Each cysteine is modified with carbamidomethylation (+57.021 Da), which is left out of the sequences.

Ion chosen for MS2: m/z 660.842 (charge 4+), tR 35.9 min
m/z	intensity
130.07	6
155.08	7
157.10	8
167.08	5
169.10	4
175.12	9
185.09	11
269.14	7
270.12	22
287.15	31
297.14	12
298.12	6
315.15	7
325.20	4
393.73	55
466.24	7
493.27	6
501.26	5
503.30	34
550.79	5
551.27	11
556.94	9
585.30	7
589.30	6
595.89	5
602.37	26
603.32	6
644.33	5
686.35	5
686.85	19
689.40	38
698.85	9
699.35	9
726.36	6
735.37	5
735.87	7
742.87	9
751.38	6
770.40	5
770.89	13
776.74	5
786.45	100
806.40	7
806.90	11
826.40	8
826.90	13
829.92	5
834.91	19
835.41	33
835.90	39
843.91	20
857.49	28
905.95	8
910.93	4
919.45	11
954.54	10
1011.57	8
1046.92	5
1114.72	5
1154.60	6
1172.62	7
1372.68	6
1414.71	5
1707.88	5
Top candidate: QWPARPGLQHQN[Deamidated]SQGPAPSVTLNR, 0.65 or QWPARPGLQ[Deamidated]HQNSQGPAPSVTLNR, 0.15 or QWPARPGLQHQ[Deamidated]NSQGPAPSVTLNR, 0.15
The site of the modification is ambiguous.
Taxon: Trichoplusia ni
Precursor neutral mass: 2639.339 Da
Peaks accounted for (top candidate):
175.12  y_1
503.30  y_4
602.37  y_5
689.40  y_6
786.45  y_7
393.73  y_7^2
857.49  y_8
954.54  y_9
1011.57  y_10
735.37  y_14^2
315.15  b_2
1414.71  b_12
751.38  b_13^2
501.26  b_13^3
843.91  b_15^2
726.36  y_14-H2O^2
297.14  b_2-H2O
298.12  b_2-NH3
1154.60  b_10-NH3
698.85  b_12-H2O^2
699.35  b_12-NH3^2
742.87  b_13-NH3^2
806.40  b_14-H2O^2
806.90  b_14-NH3^2
834.91  b_15-H2O^2
835.41  b_15-NH3^2
919.45  b_17-NH3^2
287.15  a_2
155.08  internal PG
157.10  internal PS-CO
167.08  internal PS-H2O
169.10  internal PA
185.09  internal PS
325.20  internal PAR
735.87  y_14^2 13C
835.90  b_15-NH3^2 13C

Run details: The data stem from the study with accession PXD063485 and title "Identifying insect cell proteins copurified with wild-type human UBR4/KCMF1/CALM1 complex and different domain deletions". The sample material stems from Trichoplusia ni. enzyme=trypsin. The mass spectrometer used was Orbitrap Exploris 480, with HCD as the fragmentation method.